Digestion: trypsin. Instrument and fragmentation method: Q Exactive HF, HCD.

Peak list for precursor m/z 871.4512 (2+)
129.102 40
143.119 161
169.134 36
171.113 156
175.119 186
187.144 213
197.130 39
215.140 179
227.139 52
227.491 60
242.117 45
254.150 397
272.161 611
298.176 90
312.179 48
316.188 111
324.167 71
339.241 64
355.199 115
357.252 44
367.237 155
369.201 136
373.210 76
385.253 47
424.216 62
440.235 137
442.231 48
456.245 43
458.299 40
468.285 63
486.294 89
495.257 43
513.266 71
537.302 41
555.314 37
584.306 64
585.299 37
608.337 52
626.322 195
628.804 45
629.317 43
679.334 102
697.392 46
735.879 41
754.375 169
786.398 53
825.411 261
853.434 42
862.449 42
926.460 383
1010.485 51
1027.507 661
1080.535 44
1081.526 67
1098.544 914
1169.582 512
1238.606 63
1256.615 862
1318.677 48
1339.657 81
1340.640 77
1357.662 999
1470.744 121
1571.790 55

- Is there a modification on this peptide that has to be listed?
  No reportable modification.

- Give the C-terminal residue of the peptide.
  Arginine [R].

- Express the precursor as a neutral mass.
  1740.888 Da, the result of (m/z minus 1.00728) times 2.

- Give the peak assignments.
  175.119 = y1, 312.179 = y2, 369.201 = y3, 440.235 = y4, 626.322 = y5, 754.375 = y6, 825.411 = y7, 926.460 = y8, 1027.507 = y9, 1098.544 = y10, 1169.582 = y11, 585.299 = y11(2+), 1256.615 = y12, 628.804 = y12(2+), 1357.662 = y13, 679.334 = y13(2+), 1470.744 = y14, 735.879 = y14(2+), 1571.790 = y15, 786.398 = y15(2+), 171.113 = b2, 272.161 = b3, 486.294 = b5, 1010.485 = y9-17, 1080.535 = y10-18, 1081.526 = y10-17, 1238.606 = y12-18, 1339.657 = y13-18, 1340.640 = y13-17, 254.150 = b3-18, 367.237 = b4-18, 468.285 = b5-18, 555.314 = b6-18, 697.392 = b8-18, 143.119 = a2, 458.299 = a5, 862.449 = p-18(2+), 187.144 = int. IT-28, 197.130 = int. IT-18, 215.140 = int. IT, 298.176 = int. TIT-18, 316.188 = int. TIT, 373.210 = int. ITSA

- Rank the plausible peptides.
  1) GITITSAATTAQWAGHR (confident)